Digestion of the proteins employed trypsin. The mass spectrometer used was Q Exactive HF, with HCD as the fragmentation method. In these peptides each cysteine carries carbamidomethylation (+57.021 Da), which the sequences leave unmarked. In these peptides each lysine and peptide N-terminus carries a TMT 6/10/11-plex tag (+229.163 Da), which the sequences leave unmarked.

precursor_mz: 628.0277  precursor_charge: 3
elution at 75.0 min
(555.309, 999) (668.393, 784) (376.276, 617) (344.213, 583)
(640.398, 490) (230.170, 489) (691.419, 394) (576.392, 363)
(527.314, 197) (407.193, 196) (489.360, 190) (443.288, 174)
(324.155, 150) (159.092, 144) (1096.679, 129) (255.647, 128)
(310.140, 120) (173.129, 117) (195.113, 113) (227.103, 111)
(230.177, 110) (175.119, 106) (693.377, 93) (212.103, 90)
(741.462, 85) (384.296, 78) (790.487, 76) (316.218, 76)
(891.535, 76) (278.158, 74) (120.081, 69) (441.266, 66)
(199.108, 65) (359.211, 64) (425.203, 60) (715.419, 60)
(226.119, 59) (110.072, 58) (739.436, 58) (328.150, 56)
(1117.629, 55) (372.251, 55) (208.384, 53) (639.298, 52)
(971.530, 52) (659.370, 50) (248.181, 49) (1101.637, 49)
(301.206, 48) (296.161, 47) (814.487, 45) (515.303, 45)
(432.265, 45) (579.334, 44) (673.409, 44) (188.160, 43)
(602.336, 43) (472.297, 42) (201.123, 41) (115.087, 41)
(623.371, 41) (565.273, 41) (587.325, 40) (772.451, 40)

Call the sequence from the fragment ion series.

The precursor is at m/z 628.0277, its charge is 3+, and its neutral mass is 1881.061 Da.

Start at 19.018 (water plus a proton) and follow the y series from the C-terminus:
y1 376.276: +357.258 = K(+229.16)
y2 489.360: +113.084 = L/I
y3 576.392: +87.032 = S
y4 691.419: +115.027 = D
y5 790.487: +99.068 = V
y6 891.535: +101.048 = T
y8 1117.629: +226.094 = a gap, perhaps E + P
Last y ion to MH+: 764.44 = a gap, left open

Reading the b ions from the N-terminus, with a proton (1.007) as the start:
b1 344.213: +343.206 = N with the terminal +229.16
b2 441.266: +97.053 = P
b3 555.309: +114.043 = N
b4 668.393: +113.084 = L/I

Between the cleavages of b 668.393 and y 1117.629, by the precursor mass: 97.05 = P

These singly charged ions give only part of the sequence: NPNLP<gap 226.094>TVDSLK. L stands for leucine or isoleucine, which have the same mass.

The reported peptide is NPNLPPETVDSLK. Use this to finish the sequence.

226.094: PE, 226.095 by calculation
The peptide's calculated mass is 1881.061 Da.

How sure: 0.99
Peak labels: b3 (555.309), b4 (668.393), y1 (376.276), b1 (344.213), a4 (640.398), intact tag (230.170), y4 (691.419), y3 (576.392), a3 (527.314), y2 (489.360), internal PPE (324.155), internal PET-H2O (310.140), internal TV-CO (173.129), internal PP (195.113), internal PE (227.103), internal PN (212.103), y5 (790.487), a1 (316.218), y6 (891.535), b2 (441.266), internal PE-CO (199.108), internal PPET (425.203), internal PET (328.150), y8 (1117.629), internal PPETVD (639.298), y4-H2O (673.409), internal TV (201.123)